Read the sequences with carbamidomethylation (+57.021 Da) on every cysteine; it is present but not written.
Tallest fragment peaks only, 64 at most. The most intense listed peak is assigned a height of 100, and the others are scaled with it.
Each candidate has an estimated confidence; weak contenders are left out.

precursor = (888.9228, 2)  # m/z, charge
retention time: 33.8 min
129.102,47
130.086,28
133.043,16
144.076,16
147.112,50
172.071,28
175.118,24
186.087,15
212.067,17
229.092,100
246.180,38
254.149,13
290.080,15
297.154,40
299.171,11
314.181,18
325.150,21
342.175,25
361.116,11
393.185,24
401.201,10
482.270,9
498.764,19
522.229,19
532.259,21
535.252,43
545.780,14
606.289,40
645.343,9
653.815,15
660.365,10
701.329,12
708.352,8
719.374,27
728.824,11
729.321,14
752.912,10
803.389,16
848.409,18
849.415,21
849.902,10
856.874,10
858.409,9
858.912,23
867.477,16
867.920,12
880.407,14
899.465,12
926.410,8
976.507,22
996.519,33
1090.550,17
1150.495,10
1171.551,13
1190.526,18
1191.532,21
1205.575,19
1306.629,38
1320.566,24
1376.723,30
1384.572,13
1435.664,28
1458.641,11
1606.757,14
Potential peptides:
  (carb)-QGLETDNKELACEVK	firm, 99%
Formula: C72H121N21O29S; Theoretical neutral mass: 1775.8360 Da; Precursor mass error: -2.8 ppm; Matched intensity: 57%; From protein: Myosin-10 (MYH10, P35580); Residues: 1227-1241; Observed mass: 1775.831 Da; Order taken from the database: C12-E13
Labelled peaks: 147.112 y1 | 246.180 y2 | 535.252 y4 | 606.289 y5 | 719.374 y6 | 848.409 y7 | 976.507 y8 | 1090.550 y9 | 545.780 y9(2+) | 1205.575 y10 | 1306.629 y11 | 653.815 y11(2+) | 1435.664 y12 | 803.389 y14(2+) | 172.071 b1 | 229.092 b2 | 342.175 b3 | 1171.551 b10 | 129.102 y1-H2O | 130.086 y1-NH3 | 212.067 b2-NH3 | 325.150 b3-NH3 | 144.076 a1 | 314.181 a3 | 880.407 precursor-NH3(2+) | 290.080 internal CE | 361.116 internal ACE | 401.201 internal GLET | 133.043 imm. C(cam)

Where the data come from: The specimen is from Homo sapiens. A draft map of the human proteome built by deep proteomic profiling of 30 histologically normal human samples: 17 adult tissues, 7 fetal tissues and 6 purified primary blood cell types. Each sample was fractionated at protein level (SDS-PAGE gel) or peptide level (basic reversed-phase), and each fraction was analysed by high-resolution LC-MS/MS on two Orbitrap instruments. Recorded for this sample: clinical group: histologically normal; time: fetal; material: testis; extract: basic reversed-phase peptide fractionation; method: basic reversed-phase fractionation, LTQ Orbitrap Elite; fraction: 04. Digestion of the proteins employed trypsin. Fragmentation technique: HCD.